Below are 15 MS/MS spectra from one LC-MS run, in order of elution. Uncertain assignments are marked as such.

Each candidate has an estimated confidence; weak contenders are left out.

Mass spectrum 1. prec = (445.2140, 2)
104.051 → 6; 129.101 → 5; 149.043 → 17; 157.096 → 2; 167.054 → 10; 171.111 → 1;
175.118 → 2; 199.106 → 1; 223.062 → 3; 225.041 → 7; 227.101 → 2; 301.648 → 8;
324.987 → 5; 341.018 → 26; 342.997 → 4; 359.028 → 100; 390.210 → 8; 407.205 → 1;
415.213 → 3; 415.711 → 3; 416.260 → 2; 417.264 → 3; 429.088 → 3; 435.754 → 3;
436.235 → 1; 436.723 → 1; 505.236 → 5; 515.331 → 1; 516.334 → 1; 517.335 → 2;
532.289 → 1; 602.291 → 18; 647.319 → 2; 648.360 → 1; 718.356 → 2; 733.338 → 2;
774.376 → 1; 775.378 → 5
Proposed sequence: GVMPDGTGR
How sure: strong
Mass error: +1.2 ppm | Protein: Uncharacterized protein (I4F81_011868, A0ACC3CHY9) | Stretches of unproven order: G1-V2, G6-G8
Fragment matches: 602.291: y6, 390.210: y4, 301.648: y6^2, 104.051: imm M, 129.101: a2, 505.236: y5, 733.338: y7, 175.118: y1, 157.096: b2

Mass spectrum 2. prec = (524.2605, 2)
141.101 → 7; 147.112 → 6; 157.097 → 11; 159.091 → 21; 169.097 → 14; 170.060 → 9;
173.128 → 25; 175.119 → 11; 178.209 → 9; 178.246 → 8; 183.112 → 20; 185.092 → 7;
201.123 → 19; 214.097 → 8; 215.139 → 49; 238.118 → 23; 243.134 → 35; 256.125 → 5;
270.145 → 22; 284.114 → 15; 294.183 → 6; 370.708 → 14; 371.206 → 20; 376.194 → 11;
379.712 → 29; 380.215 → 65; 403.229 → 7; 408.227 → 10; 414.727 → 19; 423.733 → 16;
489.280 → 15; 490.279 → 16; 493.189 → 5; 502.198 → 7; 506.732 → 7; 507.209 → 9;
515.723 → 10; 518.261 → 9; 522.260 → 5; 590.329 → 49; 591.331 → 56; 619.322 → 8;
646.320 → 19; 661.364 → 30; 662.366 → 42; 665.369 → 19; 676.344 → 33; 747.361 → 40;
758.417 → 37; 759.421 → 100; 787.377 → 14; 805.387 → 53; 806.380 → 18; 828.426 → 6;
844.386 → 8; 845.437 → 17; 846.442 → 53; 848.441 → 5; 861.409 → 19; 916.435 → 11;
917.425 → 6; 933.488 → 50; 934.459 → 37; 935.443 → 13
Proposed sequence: LEEGPNNFK
How sure: very strong
Mass error: +3.0 ppm | Protein: Ferredoxin-dependent glutamate synthase (gltB, M9PRB3) | Stretches of unproven order: L1-E2
Fragment matches: 805.387: y7, 215.139: a2, 243.134: b2, 676.344: y6, 787.377: y7-H2O, 408.227: y3, 619.322: y5, 147.112: y1, 294.183: y2, 522.260: y4

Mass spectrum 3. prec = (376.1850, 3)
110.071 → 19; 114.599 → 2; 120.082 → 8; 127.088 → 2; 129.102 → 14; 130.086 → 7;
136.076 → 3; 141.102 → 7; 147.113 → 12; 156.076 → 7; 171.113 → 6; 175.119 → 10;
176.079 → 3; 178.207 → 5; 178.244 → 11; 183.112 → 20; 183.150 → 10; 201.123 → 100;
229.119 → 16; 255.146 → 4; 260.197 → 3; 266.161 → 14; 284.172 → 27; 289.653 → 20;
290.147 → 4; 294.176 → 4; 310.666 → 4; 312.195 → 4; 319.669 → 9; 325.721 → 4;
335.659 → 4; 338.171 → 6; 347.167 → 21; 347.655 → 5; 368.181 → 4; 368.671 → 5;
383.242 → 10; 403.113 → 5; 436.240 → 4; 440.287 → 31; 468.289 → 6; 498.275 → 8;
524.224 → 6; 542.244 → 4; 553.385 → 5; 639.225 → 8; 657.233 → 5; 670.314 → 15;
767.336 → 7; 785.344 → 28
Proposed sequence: LDLDGDDVHK
How sure: very strong
Mass error: +2.6 ppm | Protein: Uncharacterized protein (I4F81_004902, A0ACC3BWU7) | Stretches of unproven order: L1-D2, G5-D6
Fragment matches: 201.123: a2, 785.344: y7, 284.172: y2, 110.071: imm H, 229.119: b2, 670.314: y6, 129.102: y1-H2O, 266.161: y2-H2O, 147.113: y1, 383.242: y3, 498.275: y4, 130.086: y1-NH3, 767.336: y7-H2O, 403.113: DGDD internal, 335.659: y6^2

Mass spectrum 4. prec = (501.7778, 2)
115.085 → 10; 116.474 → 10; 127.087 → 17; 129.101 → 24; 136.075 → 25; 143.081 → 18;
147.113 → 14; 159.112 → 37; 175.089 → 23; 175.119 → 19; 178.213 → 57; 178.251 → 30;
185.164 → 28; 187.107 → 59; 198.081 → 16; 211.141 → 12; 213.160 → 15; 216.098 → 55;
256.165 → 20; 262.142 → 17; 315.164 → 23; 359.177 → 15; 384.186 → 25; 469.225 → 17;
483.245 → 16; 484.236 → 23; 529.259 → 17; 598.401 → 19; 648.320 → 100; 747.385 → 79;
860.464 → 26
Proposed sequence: AAIVGTDIDK
How sure: strong
Mass error: +1.7 ppm | Stretches of unproven order: G5-I8
Fragment matches: 648.320: y6, 747.385: y7, 860.464: y8, 129.101: y1-H2O, 256.165: b3, 143.081: b2, 262.142: y2, 147.113: y1, 115.085: a2

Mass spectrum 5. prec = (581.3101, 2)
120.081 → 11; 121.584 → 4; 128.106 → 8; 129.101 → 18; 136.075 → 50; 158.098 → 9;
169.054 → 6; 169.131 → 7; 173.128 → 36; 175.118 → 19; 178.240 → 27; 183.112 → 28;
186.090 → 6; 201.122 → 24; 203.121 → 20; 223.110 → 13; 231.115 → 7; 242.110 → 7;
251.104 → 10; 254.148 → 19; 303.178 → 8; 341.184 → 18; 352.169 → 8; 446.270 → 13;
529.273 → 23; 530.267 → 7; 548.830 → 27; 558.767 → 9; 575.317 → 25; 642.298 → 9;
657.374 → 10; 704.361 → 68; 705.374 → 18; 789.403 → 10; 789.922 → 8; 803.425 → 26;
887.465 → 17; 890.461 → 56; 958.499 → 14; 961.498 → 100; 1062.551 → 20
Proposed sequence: VTASVEESLAR
How sure: very strong
Mass error: +1.7 ppm | Protein: Uncharacterized protein (I4F81_011536, A0ACC3CFV5) | Stretches of unproven order: S8-A10
Fragment matches: 961.498: y9, 704.361: y6, 890.461: y8, 173.128: a2, 183.112: b2-H2O, 803.425: y7, 575.317: y5, 201.122: b2, 1062.551: y10, 254.148: b3-H2O, 175.118: y1, 341.184: b4-H2O, 446.270: y4

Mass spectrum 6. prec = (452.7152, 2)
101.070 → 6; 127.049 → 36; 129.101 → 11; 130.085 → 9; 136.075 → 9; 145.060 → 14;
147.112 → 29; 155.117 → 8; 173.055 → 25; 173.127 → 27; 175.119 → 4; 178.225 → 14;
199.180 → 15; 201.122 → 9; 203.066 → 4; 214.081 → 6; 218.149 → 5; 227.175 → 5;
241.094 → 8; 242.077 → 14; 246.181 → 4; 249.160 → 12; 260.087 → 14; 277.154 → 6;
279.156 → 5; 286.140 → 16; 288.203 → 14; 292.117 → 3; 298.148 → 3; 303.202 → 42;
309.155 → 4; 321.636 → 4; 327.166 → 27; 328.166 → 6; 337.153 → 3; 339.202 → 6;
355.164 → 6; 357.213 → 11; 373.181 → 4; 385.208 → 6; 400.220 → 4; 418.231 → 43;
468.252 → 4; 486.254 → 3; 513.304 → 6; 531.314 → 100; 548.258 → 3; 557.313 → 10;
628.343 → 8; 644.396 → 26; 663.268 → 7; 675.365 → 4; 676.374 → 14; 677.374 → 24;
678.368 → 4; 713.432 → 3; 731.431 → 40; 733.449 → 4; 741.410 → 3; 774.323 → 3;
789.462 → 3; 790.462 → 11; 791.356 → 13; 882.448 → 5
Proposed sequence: unidentified

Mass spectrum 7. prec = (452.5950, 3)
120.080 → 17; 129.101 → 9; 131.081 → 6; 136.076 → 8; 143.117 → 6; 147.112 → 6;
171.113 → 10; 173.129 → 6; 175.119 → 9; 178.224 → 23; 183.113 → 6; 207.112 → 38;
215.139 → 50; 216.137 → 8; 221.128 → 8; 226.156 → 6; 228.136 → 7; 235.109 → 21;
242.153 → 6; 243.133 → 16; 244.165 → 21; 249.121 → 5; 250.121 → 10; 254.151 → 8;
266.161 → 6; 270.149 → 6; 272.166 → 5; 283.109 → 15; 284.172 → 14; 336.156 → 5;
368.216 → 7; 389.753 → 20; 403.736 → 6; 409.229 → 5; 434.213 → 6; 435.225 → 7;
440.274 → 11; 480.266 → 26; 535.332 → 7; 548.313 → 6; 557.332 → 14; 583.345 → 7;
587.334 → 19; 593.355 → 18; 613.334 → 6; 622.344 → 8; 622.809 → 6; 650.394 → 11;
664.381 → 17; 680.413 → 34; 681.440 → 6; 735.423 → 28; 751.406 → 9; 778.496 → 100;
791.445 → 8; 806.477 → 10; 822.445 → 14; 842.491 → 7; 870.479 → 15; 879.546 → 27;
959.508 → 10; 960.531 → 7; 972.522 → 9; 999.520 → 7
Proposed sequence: LESFTPARPLPK
How sure: strong
Mass error: +1.7 ppm | Protein: Uncharacterized protein (I4F81_001410, A0ACC3BLI4) | Stretches of unproven order: L1-E2, S3-F4, A7-P9
Fragment matches: 778.496: y7, 215.139: a2, 879.546: y8, 244.165: y2, 389.753: y7^2, 120.080: imm F, 243.133: b2, 557.332: y10^2, 440.274: y8^2, 129.101: y1-H2O, 535.332: PARPL internal, 999.520: b9, 613.334: y11-NH3^2, 548.313: y10-H2O^2, 226.156: y2-H2O, 147.112: y1, 681.440: y6, 336.156: SFT internal

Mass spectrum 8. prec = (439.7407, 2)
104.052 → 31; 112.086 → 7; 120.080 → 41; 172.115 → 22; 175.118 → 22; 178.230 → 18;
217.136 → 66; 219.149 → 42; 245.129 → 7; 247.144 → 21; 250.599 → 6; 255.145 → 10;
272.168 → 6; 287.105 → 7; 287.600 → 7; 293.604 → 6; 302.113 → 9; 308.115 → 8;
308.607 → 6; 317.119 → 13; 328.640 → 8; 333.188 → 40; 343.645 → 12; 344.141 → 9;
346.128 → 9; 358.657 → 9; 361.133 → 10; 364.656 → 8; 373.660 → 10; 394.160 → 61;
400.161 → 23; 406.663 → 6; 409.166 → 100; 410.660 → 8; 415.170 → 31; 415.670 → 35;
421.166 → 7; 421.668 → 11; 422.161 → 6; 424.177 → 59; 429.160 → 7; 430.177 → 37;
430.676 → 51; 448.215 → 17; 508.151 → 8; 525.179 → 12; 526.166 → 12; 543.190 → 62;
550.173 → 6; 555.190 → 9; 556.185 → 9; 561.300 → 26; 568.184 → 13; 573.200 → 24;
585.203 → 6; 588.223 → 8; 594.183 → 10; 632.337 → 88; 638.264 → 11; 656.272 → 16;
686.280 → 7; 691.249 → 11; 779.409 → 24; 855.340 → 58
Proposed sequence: VFALDTGR
How sure: strong
Mass error: +1.2 ppm | Protein: Uncharacterized protein (I4F81_009653, A0ACC3CB16) | Stretches of unproven order: T6-G7
Fragment matches: 632.337: y6, 219.149: a2, 120.080: imm F, 333.188: y3, 561.300: y5, 779.409: y7, 175.118: y1, 247.144: b2, 448.215: y4, 112.086: imm R-NH3

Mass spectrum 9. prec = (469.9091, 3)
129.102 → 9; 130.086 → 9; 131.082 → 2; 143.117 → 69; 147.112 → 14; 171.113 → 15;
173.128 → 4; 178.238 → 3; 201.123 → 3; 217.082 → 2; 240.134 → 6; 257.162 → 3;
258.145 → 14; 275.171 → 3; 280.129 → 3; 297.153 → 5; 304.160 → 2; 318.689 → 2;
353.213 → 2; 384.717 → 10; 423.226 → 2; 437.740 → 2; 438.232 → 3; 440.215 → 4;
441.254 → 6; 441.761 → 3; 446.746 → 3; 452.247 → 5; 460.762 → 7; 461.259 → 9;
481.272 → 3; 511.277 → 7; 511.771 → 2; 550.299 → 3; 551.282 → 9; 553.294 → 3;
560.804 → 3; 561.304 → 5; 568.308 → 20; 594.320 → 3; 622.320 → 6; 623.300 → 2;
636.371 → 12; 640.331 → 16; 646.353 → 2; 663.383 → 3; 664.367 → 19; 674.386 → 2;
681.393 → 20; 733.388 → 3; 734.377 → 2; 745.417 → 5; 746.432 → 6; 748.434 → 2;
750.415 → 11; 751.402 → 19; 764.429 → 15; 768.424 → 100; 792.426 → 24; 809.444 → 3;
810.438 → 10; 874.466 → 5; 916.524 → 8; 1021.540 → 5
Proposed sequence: ASEVFEAIKEER
How sure: strong
Mass error: +0.9 ppm | Protein: Uncharacterized protein (I4F81_006535, A0ACC3C292) | Stretches of unproven order: A1-E3, K9-E10, E11-R12
Fragment matches: 511.277: y8^2, 745.417: y6, 874.466: y7, 1021.540: y8, 561.304: y4, 560.804: y9^2, 674.386: y5, 437.740: y7^2, 304.160: y2, 131.082: a2

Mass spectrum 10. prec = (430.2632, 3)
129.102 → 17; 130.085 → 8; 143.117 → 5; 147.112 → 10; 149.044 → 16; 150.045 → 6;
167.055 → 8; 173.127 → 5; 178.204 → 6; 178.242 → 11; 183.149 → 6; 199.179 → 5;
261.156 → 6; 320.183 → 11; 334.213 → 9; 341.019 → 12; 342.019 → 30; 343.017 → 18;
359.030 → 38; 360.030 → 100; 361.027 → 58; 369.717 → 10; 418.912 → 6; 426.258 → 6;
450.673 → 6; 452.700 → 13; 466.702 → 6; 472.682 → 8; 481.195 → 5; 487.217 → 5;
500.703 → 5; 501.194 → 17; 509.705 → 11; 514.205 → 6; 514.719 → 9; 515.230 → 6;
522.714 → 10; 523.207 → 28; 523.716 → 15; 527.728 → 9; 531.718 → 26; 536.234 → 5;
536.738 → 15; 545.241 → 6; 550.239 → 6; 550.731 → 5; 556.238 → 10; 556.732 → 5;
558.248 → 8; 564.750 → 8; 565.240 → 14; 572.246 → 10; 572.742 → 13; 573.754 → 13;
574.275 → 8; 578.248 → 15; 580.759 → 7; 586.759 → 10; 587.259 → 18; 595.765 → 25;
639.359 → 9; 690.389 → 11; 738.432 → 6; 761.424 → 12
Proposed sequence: NPILLVHQIGGK
How sure: strong
Mass error: +1.1 ppm | Protein: Uncharacterized protein (I4F81_007000, A0ACC3C289) | Stretches of unproven order: N1-L4, H7-I9
Fragment matches: 129.102: y1-H2O, 320.183: y6^2, 147.112: y1, 369.717: y7^2, 639.359: y6, 130.085: y1-NH3, 261.156: y3, 426.258: y8^2, 738.432: y7

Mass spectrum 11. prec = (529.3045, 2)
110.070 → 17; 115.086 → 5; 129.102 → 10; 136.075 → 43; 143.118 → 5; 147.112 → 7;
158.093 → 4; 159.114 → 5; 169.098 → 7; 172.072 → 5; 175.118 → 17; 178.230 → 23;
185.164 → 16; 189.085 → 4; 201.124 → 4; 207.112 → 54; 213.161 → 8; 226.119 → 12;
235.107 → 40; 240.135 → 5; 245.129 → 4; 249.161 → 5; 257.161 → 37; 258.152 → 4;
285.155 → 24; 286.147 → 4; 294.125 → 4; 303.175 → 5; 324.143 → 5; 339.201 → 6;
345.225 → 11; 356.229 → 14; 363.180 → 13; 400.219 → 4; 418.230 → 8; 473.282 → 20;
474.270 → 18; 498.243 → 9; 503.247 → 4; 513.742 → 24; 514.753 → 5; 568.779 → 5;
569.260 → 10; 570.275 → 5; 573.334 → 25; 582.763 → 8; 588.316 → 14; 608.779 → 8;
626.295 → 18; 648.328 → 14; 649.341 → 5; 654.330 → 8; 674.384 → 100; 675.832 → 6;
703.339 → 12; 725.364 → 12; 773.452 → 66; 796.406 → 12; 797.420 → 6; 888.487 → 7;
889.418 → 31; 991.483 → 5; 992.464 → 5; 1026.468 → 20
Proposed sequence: GGGLVTVEGLR
How sure: very strong
Mass error: +1.6 ppm | Stretches of unproven order: G9-L10
Fragment matches: 674.384: y6, 773.452: y7, 257.161: a4, 573.334: y5, 285.155: b4, 474.270: y4, 175.118: y1, 345.225: y3, 172.072: b3, 158.093: y1-NH3

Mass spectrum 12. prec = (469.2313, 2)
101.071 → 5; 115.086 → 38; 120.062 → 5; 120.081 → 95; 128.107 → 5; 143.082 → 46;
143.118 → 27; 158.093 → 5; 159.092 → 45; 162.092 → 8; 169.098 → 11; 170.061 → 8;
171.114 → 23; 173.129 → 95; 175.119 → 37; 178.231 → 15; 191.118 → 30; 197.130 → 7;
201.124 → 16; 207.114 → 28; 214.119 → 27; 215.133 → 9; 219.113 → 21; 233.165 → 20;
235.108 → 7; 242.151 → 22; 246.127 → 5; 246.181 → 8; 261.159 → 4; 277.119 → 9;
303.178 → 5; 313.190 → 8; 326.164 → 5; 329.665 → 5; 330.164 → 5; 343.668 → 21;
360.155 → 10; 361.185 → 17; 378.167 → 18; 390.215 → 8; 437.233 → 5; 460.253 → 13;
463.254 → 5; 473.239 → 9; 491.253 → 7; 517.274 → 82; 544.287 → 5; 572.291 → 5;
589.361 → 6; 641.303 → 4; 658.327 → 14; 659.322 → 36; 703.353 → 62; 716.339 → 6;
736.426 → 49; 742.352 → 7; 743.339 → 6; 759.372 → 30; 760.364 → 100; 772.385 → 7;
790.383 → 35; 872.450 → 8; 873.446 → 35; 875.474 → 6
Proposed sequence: FSWGVADR
How sure: very strong
Mass error: +2.9 ppm | Protein: Uncharacterized protein (I4F81_011422, A0ACC3CG87) | Stretches of unproven order: A6-D7
Fragment matches: 120.081: imm F, 517.274: y5, 703.353: y6, 159.092: imm W, 175.119: y1, 790.383: y7, 207.114: a2, 343.668: y6-NH3^2, 361.185: y3, 460.253: y4, 235.108: b2, 158.093: y1-NH3

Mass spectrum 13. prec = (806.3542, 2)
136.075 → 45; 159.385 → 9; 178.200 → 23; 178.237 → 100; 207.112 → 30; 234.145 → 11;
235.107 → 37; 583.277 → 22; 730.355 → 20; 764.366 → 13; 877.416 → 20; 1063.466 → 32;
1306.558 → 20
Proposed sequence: YAADQDAFFADYSK
How sure: strong
Mass error: +3.1 ppm | Protein: Uncharacterized protein (I4F81_000844, A0ACC3BJY2) | Stretches of unproven order: Y1-A2, D4-Q5, D6-A7, A10-Y12, S13-K14
Fragment matches: 136.075: imm Y, 235.107: b2, 1063.466: y9, 207.112: a2, 583.277: y5, 877.416: y7, 1306.558: y11, 234.145: y2

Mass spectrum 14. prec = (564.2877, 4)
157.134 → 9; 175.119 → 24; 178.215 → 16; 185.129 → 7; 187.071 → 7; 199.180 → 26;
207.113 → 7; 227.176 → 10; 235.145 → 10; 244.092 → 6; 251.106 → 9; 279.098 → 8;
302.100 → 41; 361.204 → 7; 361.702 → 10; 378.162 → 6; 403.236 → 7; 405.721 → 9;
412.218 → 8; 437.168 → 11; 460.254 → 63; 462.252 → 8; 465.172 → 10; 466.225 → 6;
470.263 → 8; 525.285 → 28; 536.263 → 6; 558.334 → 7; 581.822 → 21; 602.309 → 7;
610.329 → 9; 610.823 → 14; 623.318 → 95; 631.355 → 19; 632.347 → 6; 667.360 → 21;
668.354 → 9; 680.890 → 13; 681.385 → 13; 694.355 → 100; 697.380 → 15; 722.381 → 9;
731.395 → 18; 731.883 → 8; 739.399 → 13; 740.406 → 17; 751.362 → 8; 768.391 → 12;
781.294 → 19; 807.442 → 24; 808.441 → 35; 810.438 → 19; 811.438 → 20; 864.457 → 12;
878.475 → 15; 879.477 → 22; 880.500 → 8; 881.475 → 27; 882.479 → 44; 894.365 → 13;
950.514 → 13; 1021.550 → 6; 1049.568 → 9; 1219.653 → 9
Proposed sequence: M[Oxidation]GFNDAEIVVLSGAHTLGAAHK
How sure: weak
Fragment matches: 525.285: y11^2, 581.822: y12^2, 631.355: y13^2, 781.294: b7, 681.385: y14^2+i, 680.890: y14^2, 894.365: b8, 1049.568: y11
Probable co-eluting peptide: IINEPTAAAIAYGLDR, 3+, precursor 563.31. Ions: 175.119: y1, 227.176: b2, 460.254: y4, 470.263: b4, 623.318: y5, 694.355: y6, 739.399: b7, 807.442: y7, 810.438: b8, 878.475: y8, 881.475: b9

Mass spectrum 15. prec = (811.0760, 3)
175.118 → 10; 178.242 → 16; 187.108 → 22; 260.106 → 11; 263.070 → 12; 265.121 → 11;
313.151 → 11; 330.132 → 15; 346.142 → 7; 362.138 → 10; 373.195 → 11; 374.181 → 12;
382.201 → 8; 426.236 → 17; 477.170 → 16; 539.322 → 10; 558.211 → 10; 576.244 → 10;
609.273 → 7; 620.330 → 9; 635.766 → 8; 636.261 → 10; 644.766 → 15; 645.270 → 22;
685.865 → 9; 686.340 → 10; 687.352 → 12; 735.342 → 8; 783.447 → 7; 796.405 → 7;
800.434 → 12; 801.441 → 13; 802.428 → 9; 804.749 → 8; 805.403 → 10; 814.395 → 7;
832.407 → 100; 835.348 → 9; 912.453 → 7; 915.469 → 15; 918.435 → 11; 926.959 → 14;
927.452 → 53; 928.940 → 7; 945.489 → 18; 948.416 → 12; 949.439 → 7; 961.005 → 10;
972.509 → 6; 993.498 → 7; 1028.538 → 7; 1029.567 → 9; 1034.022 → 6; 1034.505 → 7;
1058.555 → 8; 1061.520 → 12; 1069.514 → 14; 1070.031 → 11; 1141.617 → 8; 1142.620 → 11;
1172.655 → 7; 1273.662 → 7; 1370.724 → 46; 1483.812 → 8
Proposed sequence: DVDM[Oxidation]VMQILPTNLIPDDTEKK
How sure: strong
Mass error: +1.6 ppm | Protein: Uncharacterized protein (I4F81_005541, A0ACC3BYM7) | Stretches of unproven order: D1-D3, M6-Q7, T11-N12, D17-K21
Fragment matches: 832.407: y7, 1370.724: y12, 187.108: a2, 945.489: y8, 426.236: LPTN internal, 477.170: b4, 330.132: b3, 1061.520: b9, 948.416: b8, 313.151: PTN internal, 373.195: MQI internal, 576.244: b5, 805.403: precursor-NH3^3, 558.211: PDDTE internal, 539.322: PTNLI internal, 362.138: VDM[Oxidation] internal, 620.330: y5, 685.865: y12^2, 835.348: b7, 1058.555: y9, 735.342: y6, 1483.812: y13, 814.395: y7-H2O, 1273.662: y11

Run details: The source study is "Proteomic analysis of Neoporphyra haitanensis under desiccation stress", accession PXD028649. In terms of species, the sample is from Pyropia haitanensis. Conditions of this sample: material: thalli; treatment: desiccation to 5% relative water content. Proteins were digested with trypsin. The instrument was Orbitrap Fusion Lumos, and the fragmentation method was HCD.